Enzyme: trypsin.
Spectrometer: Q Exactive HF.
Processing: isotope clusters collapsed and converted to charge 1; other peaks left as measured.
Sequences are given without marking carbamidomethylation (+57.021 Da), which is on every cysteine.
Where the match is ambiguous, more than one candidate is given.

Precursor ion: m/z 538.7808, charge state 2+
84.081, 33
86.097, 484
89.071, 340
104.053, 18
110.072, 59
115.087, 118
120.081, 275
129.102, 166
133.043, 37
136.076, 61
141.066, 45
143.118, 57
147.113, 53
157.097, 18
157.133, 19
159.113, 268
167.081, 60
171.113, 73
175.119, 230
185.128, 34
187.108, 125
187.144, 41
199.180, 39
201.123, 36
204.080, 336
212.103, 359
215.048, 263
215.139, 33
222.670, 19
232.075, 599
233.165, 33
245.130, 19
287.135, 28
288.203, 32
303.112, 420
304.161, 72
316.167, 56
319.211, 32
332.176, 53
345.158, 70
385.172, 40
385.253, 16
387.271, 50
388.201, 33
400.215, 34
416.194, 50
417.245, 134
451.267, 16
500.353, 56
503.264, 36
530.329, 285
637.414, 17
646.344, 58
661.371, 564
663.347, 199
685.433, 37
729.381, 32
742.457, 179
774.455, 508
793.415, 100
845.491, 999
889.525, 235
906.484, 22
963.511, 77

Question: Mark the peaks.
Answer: 175.119 -> y1 +R, 304.161 -> y2 +E, 417.245 -> y3 +L, 530.329 -> y4 +L, 661.371 -> y5 +M, 774.455 -> y6 +L, 845.491 -> y7 +A, 503.264 -> y8^2 +C, 232.075 -> b2 +AC, 303.112 -> b3 +A, 416.194 -> b4 +L, 287.135 -> y2-NH3, 400.215 -> y3-NH3, 204.080 -> a2, 388.201 -> a4, 157.133 -> internal-AL-CO, 185.128 -> internal-AL, 245.130 -> internal-LM, 316.167 -> internal-ALM, 345.158 -> internal-CAL, 86.097 -> imm(L/I), 104.053 -> imm(M), 133.043 -> imm(C(cam))

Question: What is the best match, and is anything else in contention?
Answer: ACALMLLER (0.99)

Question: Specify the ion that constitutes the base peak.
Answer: The peak at m/z 845.491 comes from y7, that is, the last 7 residues (ALMLLER), charge 1+.